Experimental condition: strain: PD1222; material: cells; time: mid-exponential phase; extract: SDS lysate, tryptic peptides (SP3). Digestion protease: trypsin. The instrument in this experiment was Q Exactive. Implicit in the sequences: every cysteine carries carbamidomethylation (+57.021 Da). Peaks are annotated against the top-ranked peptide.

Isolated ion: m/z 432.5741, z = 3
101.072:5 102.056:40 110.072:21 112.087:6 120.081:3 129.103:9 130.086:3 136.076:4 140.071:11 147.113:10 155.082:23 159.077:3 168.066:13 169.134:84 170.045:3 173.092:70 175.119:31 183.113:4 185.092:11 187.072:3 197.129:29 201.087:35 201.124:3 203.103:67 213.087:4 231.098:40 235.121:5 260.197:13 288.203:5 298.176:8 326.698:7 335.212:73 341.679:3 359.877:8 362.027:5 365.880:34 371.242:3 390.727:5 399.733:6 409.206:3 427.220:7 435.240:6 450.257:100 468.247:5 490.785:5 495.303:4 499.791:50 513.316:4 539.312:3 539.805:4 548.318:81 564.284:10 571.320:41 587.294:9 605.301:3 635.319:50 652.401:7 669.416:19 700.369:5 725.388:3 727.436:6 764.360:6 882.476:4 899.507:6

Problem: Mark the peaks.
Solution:
mz,ion
175.119,y1
669.416,y6
335.212,y6++
399.733,y7++
899.507,y8
450.257,y8++
499.791,y9++
548.318,y10++
365.880,y10+++
201.087,b2
326.698,y6-NH3++
390.727,y7-H2O++
882.476,y8-NH3
490.785,y9-H2O++
539.312,y10-H2O++
539.805,y10-NH3++
173.092,a2
155.082,internal PG
169.134,internal PV-CO
183.113,internal VT-H2O
197.129,internal PV
201.124,internal VT
298.176,internal PVT
427.220,internal EPVT
495.303,internal PGAIR
102.056,E immonium
112.087,R-NH3 immonium

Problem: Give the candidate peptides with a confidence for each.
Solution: AEPVTEPGAIRR (very high)
Probably mixed in: TEAEM(ox)LR/2 at m/z 433.21, with b2 231.098, y2 288.203, y3 435.240, y4 564.284, y5 635.319, y6 764.360